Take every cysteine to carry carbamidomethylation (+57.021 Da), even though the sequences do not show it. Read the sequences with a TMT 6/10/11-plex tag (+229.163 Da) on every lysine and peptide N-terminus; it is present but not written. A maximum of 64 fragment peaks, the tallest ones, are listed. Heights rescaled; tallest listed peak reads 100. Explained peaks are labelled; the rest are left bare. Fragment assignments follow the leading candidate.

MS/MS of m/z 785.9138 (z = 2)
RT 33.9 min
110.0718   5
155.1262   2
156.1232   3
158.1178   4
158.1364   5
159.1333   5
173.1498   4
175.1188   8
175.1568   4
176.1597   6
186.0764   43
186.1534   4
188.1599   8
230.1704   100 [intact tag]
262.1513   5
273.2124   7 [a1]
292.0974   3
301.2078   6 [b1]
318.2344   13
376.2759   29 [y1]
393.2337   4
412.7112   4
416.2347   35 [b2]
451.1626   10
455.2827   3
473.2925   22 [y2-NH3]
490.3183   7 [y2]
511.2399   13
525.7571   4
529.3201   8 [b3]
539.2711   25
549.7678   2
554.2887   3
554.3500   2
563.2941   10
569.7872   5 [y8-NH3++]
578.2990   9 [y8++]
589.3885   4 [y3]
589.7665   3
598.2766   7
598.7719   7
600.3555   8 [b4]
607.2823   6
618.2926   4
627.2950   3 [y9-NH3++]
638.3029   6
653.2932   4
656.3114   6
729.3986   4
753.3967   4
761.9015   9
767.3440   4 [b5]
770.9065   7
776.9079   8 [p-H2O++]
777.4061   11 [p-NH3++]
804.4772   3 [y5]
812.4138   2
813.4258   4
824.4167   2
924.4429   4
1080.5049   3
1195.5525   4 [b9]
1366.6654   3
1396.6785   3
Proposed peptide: ADIAESQVNK + a calcium ion in place of two protons (+37.947 Da) (site open) 0.90
Precursor neutral mass: 1569.813 Da

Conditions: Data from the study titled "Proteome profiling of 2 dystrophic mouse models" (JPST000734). This one is from Mus musculus. Proteome profiling of tibialis anterior muscle from wild-type C57BL/6 mice and two dystrophin-deficient Duchenne muscular dystrophy models (mdx and mdx52) at three ages, with three mice per group. Each age was analysed as one TMT10 set containing all three genotypes, then fractionated by peptide isoelectric focusing. Sample details: strain: C57BL/6 background; material: tibialis anterior muscle; health: mixed: healthy and Duchenne muscular dystrophy models; time: 16 weeks of age; multiplexed genotypes: wild type, mdx, mdx52 (3 mice each); fraction: IEF fraction 37. Proteins were subjected to digestion with trypsin. Precursors were fragmented using HCD; instrument: Q Exactive.